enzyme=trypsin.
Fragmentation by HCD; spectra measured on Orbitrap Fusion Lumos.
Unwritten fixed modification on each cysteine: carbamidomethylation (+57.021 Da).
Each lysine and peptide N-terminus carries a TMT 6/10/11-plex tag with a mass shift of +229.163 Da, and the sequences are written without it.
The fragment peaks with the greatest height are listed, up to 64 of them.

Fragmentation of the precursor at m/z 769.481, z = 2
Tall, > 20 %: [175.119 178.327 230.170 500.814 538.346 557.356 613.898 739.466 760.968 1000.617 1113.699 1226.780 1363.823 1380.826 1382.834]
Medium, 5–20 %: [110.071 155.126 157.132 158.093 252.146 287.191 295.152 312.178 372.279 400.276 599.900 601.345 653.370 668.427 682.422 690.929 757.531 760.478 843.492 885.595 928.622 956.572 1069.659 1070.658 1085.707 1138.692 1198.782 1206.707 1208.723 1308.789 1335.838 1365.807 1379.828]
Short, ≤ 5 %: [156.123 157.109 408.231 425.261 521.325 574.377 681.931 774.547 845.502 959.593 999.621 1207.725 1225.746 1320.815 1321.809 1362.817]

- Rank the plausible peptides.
  1) GIKQDLIHR 99%

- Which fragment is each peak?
  110.071 = immonium H, 157.109 = y1-H2O, 158.093 = y1-NH3, 175.119 = y1, 230.170 = whole tag, 287.191 = b1, 295.152 = y2-NH3, 312.178 = y2, 372.279 = a2, 400.276 = b2, 408.231 = y3-NH3, 425.261 = y3, 500.814 = b5^2, 521.325 = y4-NH3, 538.346 = y4, 557.356 = b6^2, 613.898 = b7^2, 653.370 = y5, 682.422 = b8^2, 757.531 = b3, 760.478 = prec-H2O^2, 760.968 = prec-NH3^2, 885.595 = b4, 1000.617 = b5, 1085.707 = a6, 1113.699 = b6, 1138.692 = y7, 1226.780 = b7

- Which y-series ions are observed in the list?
  y1, y2, y3, y4, y5 and y7.

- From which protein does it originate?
  SAP domain-containing ribonucleoprotein (SARNP, P82979), residues 29 to 37.

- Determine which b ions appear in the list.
  b1, b2, b3, b4, b5, b6, b7 and b8.